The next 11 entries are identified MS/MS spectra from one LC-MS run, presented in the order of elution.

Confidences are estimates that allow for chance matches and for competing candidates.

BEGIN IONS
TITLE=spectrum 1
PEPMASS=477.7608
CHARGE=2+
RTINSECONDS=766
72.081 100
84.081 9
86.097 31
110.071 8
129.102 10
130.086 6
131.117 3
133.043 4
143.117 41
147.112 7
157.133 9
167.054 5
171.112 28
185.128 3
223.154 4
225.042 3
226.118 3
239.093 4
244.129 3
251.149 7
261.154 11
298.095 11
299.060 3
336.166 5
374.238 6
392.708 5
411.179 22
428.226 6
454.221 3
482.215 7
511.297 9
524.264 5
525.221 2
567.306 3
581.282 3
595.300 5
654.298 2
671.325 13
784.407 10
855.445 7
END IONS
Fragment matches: 72.081 -> immonium V; 84.081 -> immonium K-NH3; 86.097 -> immonium L/I; 110.071 -> immonium H; 129.102 -> y1-H2O; 130.086 -> y1-NH3; 133.043 -> immonium C(cam); 143.117 -> a2; 147.112 -> y1; 157.133 -> int(AL-CO); 171.112 -> b2; 185.128 -> int(AL); 223.154 -> int(HI-CO); 244.129 -> y2-NH3; 251.149 -> int(HI); 261.154 -> y2; 298.095 -> int(C[+57.0215]H); 336.166 -> y5^2+; 374.238 -> y3; 392.708 -> y6^2+; 411.179 -> int(LC[+57.0215]H); 428.226 -> y7^2+; 482.215 -> int(ALC[+57.0215]H); 511.297 -> y4; 524.264 -> int(LC[+57.0215]HI); 525.221 -> int(C[+57.0215]HIN); 581.282 -> b5; 654.298 -> y5-NH3; 671.325 -> y5; 784.407 -> y6; 855.445 -> y7
Matches:
1. VALC[+57.0215]HINK (99%)

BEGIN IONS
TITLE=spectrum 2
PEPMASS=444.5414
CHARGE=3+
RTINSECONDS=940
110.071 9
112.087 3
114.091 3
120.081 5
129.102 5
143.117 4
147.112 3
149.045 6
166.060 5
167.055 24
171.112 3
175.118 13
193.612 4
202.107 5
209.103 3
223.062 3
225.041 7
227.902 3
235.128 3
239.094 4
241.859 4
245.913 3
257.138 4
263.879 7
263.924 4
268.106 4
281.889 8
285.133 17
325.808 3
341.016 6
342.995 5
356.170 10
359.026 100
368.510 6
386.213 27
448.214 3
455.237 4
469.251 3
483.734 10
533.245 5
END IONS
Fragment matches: 110.071 -> immonium H; 112.087 -> immonium R-NH3; 120.081 -> immonium F; 175.118 -> y1; 193.612 -> y3^2+; 257.138 -> a2; 285.133 -> b2; 356.170 -> b3; 386.213 -> y3; 455.237 -> b4; 469.251 -> y4-CH4SO; 533.245 -> y4
Matches:
1. FHAVETNM[+15.9949]PNR (99%)

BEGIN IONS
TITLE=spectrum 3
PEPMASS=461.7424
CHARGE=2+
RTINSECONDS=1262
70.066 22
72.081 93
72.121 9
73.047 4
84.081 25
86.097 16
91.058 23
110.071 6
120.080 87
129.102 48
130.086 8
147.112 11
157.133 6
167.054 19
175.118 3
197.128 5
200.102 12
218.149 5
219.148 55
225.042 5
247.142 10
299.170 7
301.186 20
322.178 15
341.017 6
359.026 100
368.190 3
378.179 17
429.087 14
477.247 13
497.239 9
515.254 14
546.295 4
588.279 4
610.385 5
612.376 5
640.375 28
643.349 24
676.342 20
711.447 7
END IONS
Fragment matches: 72.081 -> immonium V; 84.081 -> immonium K-NH3; 120.080 -> immonium F; 129.102 -> y1-H2O; 130.086 -> y1-NH3; 147.112 -> y1; 200.102 -> int(AQ); 218.149 -> y2; 219.148 -> a2; 247.142 -> b2; 299.170 -> int(VAQ); 378.179 -> y3; 477.247 -> y4; 588.279 -> y5-NH3; 676.342 -> y6
Matches:
1. FVAQVC[+57.0215]AK (99%)

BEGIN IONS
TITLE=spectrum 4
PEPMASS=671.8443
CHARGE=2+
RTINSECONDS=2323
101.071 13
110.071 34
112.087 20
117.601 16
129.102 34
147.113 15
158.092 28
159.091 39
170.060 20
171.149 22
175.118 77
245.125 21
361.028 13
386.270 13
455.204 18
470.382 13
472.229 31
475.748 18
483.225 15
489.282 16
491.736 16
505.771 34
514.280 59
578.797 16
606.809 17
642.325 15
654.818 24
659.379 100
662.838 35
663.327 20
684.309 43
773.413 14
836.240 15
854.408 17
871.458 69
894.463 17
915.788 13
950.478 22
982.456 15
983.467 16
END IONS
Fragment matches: 101.071 -> immonium Q; 112.087 -> immonium R-NH3; 158.092 -> y1-NH3; 159.091 -> immonium W; 175.118 -> y1; 245.125 -> y2-NH3; 455.204 -> b3-NH3; 472.229 -> b3; 483.225 -> b8-NH3^2+; 489.282 -> y4; 491.736 -> b8^2+; 505.771 -> y9-NH3^2+; 514.280 -> y9^2+; 578.797 -> y10^2+; 659.379 -> y6; 662.838 -> parent-H2O^2+; 663.327 -> parent-NH3^2+; 684.309 -> b5; 854.408 -> b7; 871.458 -> y8; 982.456 -> b8; 983.467 -> b8 isotope
Matches:
1. WERPDGLQVSR (99%)

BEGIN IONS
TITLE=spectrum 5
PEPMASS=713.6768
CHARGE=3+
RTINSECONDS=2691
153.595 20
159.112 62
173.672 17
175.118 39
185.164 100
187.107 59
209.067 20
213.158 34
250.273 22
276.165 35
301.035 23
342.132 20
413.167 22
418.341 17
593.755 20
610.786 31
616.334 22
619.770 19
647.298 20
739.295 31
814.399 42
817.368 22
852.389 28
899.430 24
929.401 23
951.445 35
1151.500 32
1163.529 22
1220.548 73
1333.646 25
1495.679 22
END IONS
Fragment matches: 175.118 -> y1; 185.164 -> a2; 213.158 -> b2; 610.786 -> y11^2+; 814.399 -> y7; 899.430 -> y16^2+; 1163.529 -> y10; 1220.548 -> y11; 1333.646 -> y12
Matches:
1. IVETEAYIGPHDLAC[+57.0215]HASR (90%)

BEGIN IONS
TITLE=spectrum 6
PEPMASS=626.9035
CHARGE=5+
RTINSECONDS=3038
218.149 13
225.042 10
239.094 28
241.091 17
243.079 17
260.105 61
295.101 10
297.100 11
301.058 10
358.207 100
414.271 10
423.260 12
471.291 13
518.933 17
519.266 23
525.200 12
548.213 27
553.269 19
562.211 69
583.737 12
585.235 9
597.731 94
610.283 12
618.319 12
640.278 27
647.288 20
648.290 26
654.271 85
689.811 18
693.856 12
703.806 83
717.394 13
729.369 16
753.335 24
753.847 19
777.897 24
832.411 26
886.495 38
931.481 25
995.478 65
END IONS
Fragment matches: 218.149 -> y2; 471.291 -> y5-H2O; 518.933 -> y15^3+; 519.266 -> y15^3+ isotope; 562.211 -> b9^2+; 597.731 -> b10^2+; 654.271 -> b11^2+; 693.856 -> y13^2+; 703.806 -> b12^2+; 729.369 -> y14^2+; 753.335 -> b13^2+; 777.897 -> y15^2+; 886.495 -> y9
Matches:
1. [-17.0265]-QRDEAQC[+57.0215]DHAIVVAPAFDHTPGKDSALAK (90%)

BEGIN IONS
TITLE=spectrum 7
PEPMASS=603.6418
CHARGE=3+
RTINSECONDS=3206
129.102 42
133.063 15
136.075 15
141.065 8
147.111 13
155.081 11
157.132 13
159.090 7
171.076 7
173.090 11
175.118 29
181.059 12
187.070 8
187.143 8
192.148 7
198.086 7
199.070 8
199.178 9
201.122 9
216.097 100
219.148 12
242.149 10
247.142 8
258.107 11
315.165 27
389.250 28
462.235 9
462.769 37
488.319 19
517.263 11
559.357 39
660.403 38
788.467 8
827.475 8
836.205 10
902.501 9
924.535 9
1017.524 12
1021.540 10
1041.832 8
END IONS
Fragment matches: 155.081 -> int(TA-H2O); 173.090 -> int(TA); 175.118 -> y1; 187.070 -> int(AD); 198.086 -> b2-H2O; 199.070 -> b2-NH3; 201.122 -> int(VT); 216.097 -> b2; 219.148 -> int(VF-CO); 247.142 -> int(VF); 258.107 -> int(AAD); 315.165 -> b3; 389.250 -> y3; 462.235 -> b4; 488.319 -> y4; 559.357 -> y5; 660.403 -> y6; 788.467 -> y7; 902.501 -> y8; 1017.524 -> y9
Matches:
1. SQVFSTAADNQTAVTIR (99%)

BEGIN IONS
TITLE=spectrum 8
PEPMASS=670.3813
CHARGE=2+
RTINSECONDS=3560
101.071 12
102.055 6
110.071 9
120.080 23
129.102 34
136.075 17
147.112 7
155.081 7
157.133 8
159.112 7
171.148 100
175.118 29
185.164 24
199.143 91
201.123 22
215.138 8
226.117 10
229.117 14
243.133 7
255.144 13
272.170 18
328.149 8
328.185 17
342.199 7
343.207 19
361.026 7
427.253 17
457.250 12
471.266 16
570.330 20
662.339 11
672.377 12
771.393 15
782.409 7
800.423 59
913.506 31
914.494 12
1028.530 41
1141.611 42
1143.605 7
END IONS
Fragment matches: 101.071 -> immonium Q; 102.055 -> immonium E; 171.148 -> a2; 175.118 -> y1; 199.143 -> b2; 201.123 -> int(TV); 215.138 -> int(IE-CO); 229.117 -> int(LD); 243.133 -> int(IE); 255.144 -> y2-NH3; 272.170 -> y2; 328.185 -> int(VLD); 342.199 -> int(LDI); 343.207 -> y3; 427.253 -> b4; 471.266 -> y4; 570.330 -> y5; 782.409 -> y7-H2O; 800.423 -> y7; 913.506 -> y8; 1028.530 -> y9; 1141.611 -> y10
Matches:
1. VVLDIETVQAPR (99%)

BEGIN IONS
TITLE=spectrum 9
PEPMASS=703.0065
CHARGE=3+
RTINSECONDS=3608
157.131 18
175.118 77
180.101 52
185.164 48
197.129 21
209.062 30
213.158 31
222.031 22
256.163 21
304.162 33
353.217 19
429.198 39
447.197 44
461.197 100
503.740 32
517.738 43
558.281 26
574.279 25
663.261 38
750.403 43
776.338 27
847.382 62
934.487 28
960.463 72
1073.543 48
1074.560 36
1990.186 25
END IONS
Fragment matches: 175.118 -> y1; 197.129 -> b2-CH4SO; 304.162 -> y2; 461.197 -> b8^2+; 517.738 -> b9^2+; 574.279 -> b10^2+; 663.261 -> y5; 776.338 -> y6; 847.382 -> y7; 960.463 -> y8; 1073.543 -> y9
Matches:
1. LM[+15.9949]HGEEAHLLLALDDEER (90%)

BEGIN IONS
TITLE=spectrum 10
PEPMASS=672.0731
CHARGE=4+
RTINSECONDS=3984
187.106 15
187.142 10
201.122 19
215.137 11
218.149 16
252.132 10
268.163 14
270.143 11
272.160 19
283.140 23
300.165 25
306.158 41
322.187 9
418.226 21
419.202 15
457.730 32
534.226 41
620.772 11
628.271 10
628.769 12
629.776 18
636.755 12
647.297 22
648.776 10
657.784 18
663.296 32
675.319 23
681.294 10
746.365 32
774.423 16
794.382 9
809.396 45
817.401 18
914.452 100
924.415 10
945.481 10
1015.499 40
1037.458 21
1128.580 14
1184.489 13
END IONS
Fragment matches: 201.122 -> y2-NH3; 218.149 -> y2; 252.132 -> int(ATP-H2O); 268.163 -> int(PAV); 270.143 -> int(ATP); 272.160 -> b3; 283.140 -> int(PAN); 418.226 -> y4; 457.730 -> y9^2+; 647.297 -> y6; 746.365 -> y7; 817.401 -> y8; 914.452 -> y9; 1015.499 -> y10; 1128.580 -> y11
Matches:
1. VATPANWKDGEDC[+57.0215]IITPAVNDAEAK (90%)

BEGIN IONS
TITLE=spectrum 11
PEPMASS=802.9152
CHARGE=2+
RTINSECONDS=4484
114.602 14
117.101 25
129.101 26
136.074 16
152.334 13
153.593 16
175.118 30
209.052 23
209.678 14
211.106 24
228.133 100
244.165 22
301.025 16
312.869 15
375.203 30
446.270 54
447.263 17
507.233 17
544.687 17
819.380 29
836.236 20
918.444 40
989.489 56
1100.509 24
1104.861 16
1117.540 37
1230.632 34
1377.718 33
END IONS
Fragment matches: 175.118 -> y1; 211.106 -> b2-NH3; 228.133 -> b2; 375.203 -> b3; 446.270 -> y4; 819.380 -> y7; 918.444 -> y8; 989.489 -> y9; 1100.509 -> y10-NH3; 1117.540 -> y10; 1230.632 -> y11; 1377.718 -> y12
Matches:
1. VQFLQAVEEDGTLR (99%)

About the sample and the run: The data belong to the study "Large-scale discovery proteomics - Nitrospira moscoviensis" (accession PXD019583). Organism: Nitrospira moscoviensis. Recorded for this sample: run type: fraction series; strain: M-1; genome: NZ_CP011801.1; material: cells; medium: NOB mineral salts medium with nitrite; setting: membrane bioreactor, steady state; extract: soluble protein fraction, high pH reversed-phase fractionated; fraction: high pH fraction 4. The sample was digested using trypsin. The spectra were recorded on Q Exactive.